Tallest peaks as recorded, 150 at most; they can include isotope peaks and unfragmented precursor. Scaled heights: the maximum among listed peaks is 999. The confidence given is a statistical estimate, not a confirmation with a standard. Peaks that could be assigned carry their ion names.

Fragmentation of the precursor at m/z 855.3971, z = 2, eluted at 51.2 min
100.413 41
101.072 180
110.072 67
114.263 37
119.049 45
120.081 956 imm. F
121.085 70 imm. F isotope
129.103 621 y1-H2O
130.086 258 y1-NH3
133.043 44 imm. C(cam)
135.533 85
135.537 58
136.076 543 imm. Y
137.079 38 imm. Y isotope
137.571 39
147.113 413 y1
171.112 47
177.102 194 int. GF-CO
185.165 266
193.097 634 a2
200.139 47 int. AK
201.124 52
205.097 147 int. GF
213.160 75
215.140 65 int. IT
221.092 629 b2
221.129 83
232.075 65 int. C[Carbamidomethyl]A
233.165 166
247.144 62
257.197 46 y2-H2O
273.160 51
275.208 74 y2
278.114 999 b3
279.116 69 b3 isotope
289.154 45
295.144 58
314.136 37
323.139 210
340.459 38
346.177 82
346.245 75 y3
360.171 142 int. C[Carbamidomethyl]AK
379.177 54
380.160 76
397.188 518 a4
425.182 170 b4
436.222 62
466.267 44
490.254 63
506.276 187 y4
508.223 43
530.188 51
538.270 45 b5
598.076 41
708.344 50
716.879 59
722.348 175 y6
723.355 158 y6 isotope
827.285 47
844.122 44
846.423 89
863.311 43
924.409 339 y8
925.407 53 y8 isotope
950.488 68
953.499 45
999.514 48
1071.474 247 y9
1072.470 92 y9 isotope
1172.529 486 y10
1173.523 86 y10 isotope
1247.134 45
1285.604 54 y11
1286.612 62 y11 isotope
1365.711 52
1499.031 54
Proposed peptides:
#1 GYGFITFSDSEC[Carbamidomethyl]AKK, secure
Intensity explained: 75% | Backbone bonds with an ion: 11 of 14 | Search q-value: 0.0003 | Protein: RNA-binding protein 39 (Rbm39, Q8VH51) | Position in protein: 292-306 | Protein's organism: Mus musculus | Observed mass: 1708.780 Da

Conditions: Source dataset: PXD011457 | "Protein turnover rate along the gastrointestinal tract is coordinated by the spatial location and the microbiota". The sample originates from Mus musculus. Experimental condition: fraction: SAX fraction pH 3. Proteins were cut into peptides with trypsin. For these spectra the fragmentation method was HCD.